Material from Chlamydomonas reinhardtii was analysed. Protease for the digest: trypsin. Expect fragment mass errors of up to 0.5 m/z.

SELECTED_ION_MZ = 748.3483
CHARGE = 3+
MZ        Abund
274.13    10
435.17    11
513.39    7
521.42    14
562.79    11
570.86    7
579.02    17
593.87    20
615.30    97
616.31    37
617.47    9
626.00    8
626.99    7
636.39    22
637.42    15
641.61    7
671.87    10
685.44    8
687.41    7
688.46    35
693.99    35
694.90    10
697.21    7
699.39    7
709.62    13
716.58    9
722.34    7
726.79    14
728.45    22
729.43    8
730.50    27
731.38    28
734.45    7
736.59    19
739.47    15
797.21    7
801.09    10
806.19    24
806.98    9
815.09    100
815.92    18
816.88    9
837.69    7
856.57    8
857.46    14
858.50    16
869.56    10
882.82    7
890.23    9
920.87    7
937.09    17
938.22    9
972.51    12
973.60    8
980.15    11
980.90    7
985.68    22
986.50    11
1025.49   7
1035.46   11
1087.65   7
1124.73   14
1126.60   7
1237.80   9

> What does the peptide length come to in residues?
20 residues.

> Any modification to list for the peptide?
No modification to report.

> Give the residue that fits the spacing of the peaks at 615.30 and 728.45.
The difference is 113.15, which corresponds to leucine or isoleucine (L/I), residue mass 113.08.

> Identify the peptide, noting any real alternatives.
KRPASTLDGDDDDELPDEVR (0.99)

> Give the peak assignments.
y2 (274.13); y5 (615.30); y6 (728.45); y7 (857.46); y8 (972.51); y9 (1087.65); y18 2+ (980.15); b6 (641.61); b8 (869.56); b10 2+ (521.42); b11 2+ (579.02); b12 2+ (636.39); b13 2+ (693.99); b15 2+ (815.09); b17 2+ (920.87); b18 2+ (985.68); b19 2+ (1035.46); b4-H2O or b8 2+ (435.17); y5 iso1 (616.31); y6 iso1 (729.43); y8 iso1 (973.60)

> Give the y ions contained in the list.
y2, y5, y6, y7, y8, y9 and y18.

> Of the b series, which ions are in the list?
b6, b8, b10, b11, b12, b13, b15, b17, b18 and b19.

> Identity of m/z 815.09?
mz=815.09; ion=b15 2+; description=the first 15 residues (KRPASTLDGDDDDEL), charge 2+